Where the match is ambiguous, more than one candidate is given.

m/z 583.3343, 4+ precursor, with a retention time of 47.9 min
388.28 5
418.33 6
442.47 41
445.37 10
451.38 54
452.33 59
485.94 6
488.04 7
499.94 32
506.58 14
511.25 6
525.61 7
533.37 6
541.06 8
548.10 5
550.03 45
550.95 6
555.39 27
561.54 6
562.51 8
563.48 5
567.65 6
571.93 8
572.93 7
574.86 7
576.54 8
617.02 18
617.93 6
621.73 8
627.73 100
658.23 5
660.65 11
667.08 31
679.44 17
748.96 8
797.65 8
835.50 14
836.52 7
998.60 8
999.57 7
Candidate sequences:
1. [+304.2071]-DISTNYYASQK[+304.2071]K[+304.2071] 99%
Molecular formula: C86[13C]21H171N19[15N]6O31 | Calculated mass: 2329.3099 Da | Explained intensity: 46% | Backbone bonds with an ion: 7 of 11 | Source protein: Endoplasmin (HSP90B1, P14625) | Location: 672-683 | Organism: Homo sapiens | Precursor neutral mass: 2329.308 Da | Order not fixed by the main ion series: D1-I2, S3-N5, Y7-A8
Matched peaks: 442.47 = y2^2+, 445.37 = y6^3+, 451.38 = y1, 499.94 = b6^2+, 506.58 = y3^2+, 533.37 = b2, 550.03 = y4^2+, 617.02 = b8^2+, 660.65 = b9^2+, 667.08 = y6^2+, 835.50 = b5, 836.52 = b5 13C, 998.60 = b6, 999.57 = b6 13C

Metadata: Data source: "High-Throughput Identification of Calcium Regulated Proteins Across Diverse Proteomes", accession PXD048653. Taxon: Homo sapiens. Sample details: strain: HEK293T; material: cell lysate, soluble fraction after heating; treatment: thermal gradient 42-62 °C (PISA); fraction: 2. For digestion, trypsin was used. Acquired on Orbitrap Eclipse with CID. Fragment masses are of low resolution, good to about 0.5 m/z.